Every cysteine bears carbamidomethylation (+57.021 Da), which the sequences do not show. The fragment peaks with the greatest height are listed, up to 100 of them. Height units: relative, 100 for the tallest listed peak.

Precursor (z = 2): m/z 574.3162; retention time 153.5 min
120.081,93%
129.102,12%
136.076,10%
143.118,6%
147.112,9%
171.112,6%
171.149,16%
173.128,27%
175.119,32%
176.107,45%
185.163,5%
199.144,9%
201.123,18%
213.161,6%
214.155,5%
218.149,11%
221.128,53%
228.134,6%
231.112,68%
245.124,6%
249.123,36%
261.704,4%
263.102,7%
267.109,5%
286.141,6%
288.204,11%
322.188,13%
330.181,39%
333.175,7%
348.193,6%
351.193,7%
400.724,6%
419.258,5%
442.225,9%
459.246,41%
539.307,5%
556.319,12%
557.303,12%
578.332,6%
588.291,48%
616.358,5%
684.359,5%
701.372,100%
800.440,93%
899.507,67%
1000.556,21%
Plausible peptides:
1) FTVVLEHFR - 0.99
Mods: none; Molecular formula: C55H82N14O13; Mass error: -0.6 ppm; Intensity explained: 80%; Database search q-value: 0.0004; From protein: Molybdopterin oxidoreductase (Rmet_3151, Q1LIK3); Location: 414-422
Fragment annotation: imm(F) 120.081; internal-VV-CO 171.149; internal-TV-CO 173.128; y1 175.119; internal-VL-CO 185.163; internal-VV 199.144; internal-TV 201.123; internal-VL 213.161; a2 221.128; b2-H2O 231.112; b2 249.123; internal-EH 267.109; y2 322.188; b3-H2O 330.181; b3 348.193; y5(2+) 351.193; y6(2+) 400.724; y3-NH3 442.225; y3 459.246; y4 588.291; y5 701.372; y6 800.440; y7 899.507; y8 1000.556

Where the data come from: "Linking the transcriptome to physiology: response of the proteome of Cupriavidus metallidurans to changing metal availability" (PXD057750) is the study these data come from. The sample was prepared from Cupriavidus metallidurans CH34. Experimental condition: medium: Tris-buffered mineral salt medium with sodium gluconate. Protease used: trypsin. Instrument: Orbitrap Exploris 480; fragmentation: HCD.